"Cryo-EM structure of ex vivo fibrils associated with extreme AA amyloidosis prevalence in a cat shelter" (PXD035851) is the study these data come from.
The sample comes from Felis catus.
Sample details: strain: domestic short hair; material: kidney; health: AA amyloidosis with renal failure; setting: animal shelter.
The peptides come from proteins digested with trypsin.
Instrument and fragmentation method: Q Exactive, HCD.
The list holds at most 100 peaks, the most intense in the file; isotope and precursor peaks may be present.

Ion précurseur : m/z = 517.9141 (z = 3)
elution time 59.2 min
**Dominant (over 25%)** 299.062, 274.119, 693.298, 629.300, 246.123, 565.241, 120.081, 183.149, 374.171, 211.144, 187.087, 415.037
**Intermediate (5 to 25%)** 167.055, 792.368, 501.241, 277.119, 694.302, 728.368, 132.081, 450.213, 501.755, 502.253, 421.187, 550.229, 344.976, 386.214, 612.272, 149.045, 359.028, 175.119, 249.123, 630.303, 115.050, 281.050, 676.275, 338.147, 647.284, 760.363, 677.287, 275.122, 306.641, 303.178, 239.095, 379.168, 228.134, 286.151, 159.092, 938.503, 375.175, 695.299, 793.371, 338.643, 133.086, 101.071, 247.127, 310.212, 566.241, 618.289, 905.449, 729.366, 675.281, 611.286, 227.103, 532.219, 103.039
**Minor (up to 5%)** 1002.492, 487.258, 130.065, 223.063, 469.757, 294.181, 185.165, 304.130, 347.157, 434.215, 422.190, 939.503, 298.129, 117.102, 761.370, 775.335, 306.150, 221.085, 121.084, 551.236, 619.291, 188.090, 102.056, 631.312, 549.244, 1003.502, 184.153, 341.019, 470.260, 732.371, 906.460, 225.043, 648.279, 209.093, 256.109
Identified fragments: 101.071 -> immonium Q, 102.056 -> immonium E, 120.081 -> immonium F, 121.084 -> immonium F+i, 159.092 -> immonium W, 175.119 -> y1, 246.123 -> a2, 247.127 -> a2+i, 256.109 -> b2-H2O, 274.119 -> b2, 275.122 -> b2+i, 286.151 -> y2-NH3, 303.178 -> y2, 310.212 -> PLV internal, 338.147 -> y5-H2O²⁺, 338.643 -> y5-NH3²⁺, 347.157 -> y5²⁺, 374.171 -> FEP internal, 375.175 -> FEP internal+i, 386.214 -> y3-CH4SO, 421.187 -> b3, 422.190 -> b3+i, 450.213 -> y3, 469.757 -> y8-CH4SO²⁺, 470.260 -> y8-CH4SO²⁺+i, 487.258 -> FEPL internal, 501.241 -> y4-CH4SO, 501.755 -> y8²⁺, 502.253 -> y8²⁺+i, 532.219 -> b4-H2O, 550.229 -> b4, 551.236 -> b4+i, 565.241 -> y4, 566.241 -> y4+i, 619.291 -> a5, 629.300 -> y5-CH4SO, 630.303 -> y5-CH4SO+i, 631.312 -> y5-CH4SO+2i, 647.284 -> b5, 675.281 -> y5-H2O, 676.275 -> y5-NH3, 693.298 -> y5, 694.302 -> y5+i, 728.368 -> y6-CH4SO, 729.366 -> y6-CH4SO+i, 732.371 -> a6, 760.363 -> b6, 761.370 -> b6+i, 775.335 -> y6-NH3, 792.368 -> y6, 793.371 -> y6+i, 905.449 -> y7, 906.460 -> y7+i, 938.503 -> y8-CH4SO, 939.503 -> y8-CH4SO+i
Likeliest peptide: SWFEPLVQDM[Oxidation]QR - 0.99
Elemental formula: C69H102N18O21S
Explained intensity: 59%
Bond coverage: 10 of 11
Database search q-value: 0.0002
Taxon: Felis catus
Neutral mass: 1550.720 Da